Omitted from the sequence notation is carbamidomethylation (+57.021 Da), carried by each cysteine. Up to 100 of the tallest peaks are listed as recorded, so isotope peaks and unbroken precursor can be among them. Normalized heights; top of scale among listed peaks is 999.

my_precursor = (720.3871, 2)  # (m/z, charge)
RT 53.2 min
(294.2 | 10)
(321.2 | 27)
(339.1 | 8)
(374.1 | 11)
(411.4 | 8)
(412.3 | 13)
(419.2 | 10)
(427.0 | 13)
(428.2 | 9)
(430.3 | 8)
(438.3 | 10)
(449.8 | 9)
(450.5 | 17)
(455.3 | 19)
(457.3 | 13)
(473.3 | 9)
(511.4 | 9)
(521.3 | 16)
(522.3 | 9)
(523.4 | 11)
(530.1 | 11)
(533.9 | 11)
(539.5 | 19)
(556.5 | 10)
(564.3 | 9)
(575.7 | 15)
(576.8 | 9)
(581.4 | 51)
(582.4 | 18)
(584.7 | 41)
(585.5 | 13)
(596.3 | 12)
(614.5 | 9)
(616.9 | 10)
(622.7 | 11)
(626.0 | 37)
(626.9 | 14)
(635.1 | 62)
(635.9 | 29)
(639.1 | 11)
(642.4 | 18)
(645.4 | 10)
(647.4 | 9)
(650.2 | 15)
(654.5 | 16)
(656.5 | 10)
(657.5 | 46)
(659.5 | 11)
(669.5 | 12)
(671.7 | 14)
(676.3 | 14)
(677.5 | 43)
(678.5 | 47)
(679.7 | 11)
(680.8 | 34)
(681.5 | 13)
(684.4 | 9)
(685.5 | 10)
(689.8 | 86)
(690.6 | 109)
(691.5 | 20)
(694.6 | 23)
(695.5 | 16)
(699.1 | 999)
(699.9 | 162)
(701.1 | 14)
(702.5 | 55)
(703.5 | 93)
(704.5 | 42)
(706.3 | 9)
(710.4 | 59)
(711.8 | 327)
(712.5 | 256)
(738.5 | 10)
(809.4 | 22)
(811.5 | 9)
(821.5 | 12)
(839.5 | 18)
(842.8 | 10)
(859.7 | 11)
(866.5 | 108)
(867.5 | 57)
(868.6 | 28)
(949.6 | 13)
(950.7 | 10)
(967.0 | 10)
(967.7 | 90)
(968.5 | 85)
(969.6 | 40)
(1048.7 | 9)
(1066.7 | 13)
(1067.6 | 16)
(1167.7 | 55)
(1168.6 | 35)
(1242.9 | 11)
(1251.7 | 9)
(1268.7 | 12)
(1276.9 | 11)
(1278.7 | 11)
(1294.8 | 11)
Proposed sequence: [Carbamyl]-KTTVTGVEMFRK
Match confidence: likely, 70%
Next best: K[Carbamyl]TTVTGVEMFRK, unlikely, 20%
The site of the modification is ambiguous.
Protein match: Elongation factor Tu (tuf, P33166)
Location: 255-266
Observed mass: 1438.760 Da
Ions assigned (best match):
m/z 581.4: y4
m/z 582.4: y4 isotope
m/z 626.0: y11-H2O++
m/z 635.1: y11++
m/z 702.5: a7
m/z 710.4: y5
m/z 711.8: precursor-H2O++
m/z 809.4: y6
m/z 866.5: y7
m/z 867.5: y7 isotope
m/z 967.7: y8
m/z 1167.7: y10
m/z 1168.6: y10 isotope

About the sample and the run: This one is from Bacillus subtilis subsp. subtilis str. 168. Recorded for this sample: strain: 168 trp+; material: cells; extract: Lys-C digest; method: LTQ Orbitrap Elite, CID. Peptides were fragmented with CID. Fragments were measured at unit resolution, so match them within 0.5 m/z.